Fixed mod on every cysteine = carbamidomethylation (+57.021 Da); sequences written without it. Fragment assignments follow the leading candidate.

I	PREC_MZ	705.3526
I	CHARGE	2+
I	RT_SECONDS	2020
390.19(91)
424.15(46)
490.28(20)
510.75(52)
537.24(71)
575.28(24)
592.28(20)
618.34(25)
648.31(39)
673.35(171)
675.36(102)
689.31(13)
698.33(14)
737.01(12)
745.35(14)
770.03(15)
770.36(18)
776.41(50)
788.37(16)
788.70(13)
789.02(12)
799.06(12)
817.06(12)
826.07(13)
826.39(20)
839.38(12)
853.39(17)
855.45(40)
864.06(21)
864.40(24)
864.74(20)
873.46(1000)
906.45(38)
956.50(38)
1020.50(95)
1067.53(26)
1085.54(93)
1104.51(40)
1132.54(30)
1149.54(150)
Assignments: 424.15 = int(FEM[Oxidation]), 490.28 = y4, 510.75 = y10²⁺, 537.24 = b4, 575.28 = y11²⁺, 618.34 = y6, 673.35 = precursor-CH4SO²⁺, 675.36 = y7, 776.41 = y8, 855.45 = y9-H2O, 873.46 = y9, 956.50 = y10-CH4SO, 1020.50 = y10, 1085.54 = y11-CH4SO, 1149.54 = y11
Peptide: IFEM[Oxidation]PTGGAAIMR
Match probability: 0.99
PTMs: oxidation on M4 | Chemical formula: C61H100N16O18S2 | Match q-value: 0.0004 | Measured neutral mass: 1408.691 Da | Peptide ends: one end was not made by the enzyme

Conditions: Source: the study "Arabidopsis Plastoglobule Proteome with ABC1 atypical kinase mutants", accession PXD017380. The sample was sourced from Arabidopsis thaliana. Sample conditions: strain: Col-0; time: 2.5 weeks growth; medium: soil, 16 hour photoperiod. The protein sample was treated with trypsin for digestion. The mass spectrometer was Q Exactive.